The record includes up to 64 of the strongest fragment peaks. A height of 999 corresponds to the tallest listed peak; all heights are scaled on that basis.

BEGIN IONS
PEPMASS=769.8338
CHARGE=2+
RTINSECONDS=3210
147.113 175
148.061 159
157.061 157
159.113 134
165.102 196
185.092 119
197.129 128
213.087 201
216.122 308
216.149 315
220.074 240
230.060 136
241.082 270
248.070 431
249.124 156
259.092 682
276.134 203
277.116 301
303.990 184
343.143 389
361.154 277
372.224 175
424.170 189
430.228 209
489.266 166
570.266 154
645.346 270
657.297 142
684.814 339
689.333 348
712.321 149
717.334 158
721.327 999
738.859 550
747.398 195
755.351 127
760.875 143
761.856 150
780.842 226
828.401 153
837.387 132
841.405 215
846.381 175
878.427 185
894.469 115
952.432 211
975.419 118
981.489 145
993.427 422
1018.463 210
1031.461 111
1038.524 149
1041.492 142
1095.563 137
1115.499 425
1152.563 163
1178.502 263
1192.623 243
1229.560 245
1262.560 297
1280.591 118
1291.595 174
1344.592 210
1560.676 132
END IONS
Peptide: C(cam)SLGQPHTAYFEE - 99%
Mods: carbamidomethylation on C1; Precursor error: +1.5 ppm; Cleavages seen: 7 of 12; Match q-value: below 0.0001; Protein: N-myc-interactor (NMI, Q3ZCL3); Protein positions: 297-309; Organism: Bos taurus; Measured neutral mass: 1537.653 Da; Order taken from the database: C1-S2, G4-Q5, P6-A9
Assigned peaks: 148.061 is y1; 220.074 is a2; 230.060 is b2-H2O; 248.070 is b2; 259.092 is y2-H2O; 343.143 is b3-H2O; 361.154 is b3; 424.170 is y3; 570.266 is internal PHTAY; 717.334 is internal PHTAYF; 952.432 is b9; 975.419 is y8-H2O; 993.427 is y8; 1115.499 is b10; 1178.502 is y10; 1262.560 is b11; 1291.595 is y11

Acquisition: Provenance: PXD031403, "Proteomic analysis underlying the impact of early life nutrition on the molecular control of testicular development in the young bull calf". Source organism: Bos taurus. Experimental condition: material: testes parenchyma. Protease for the digest: trypsin. Data were collected with HCD fragmentation on Q Exactive.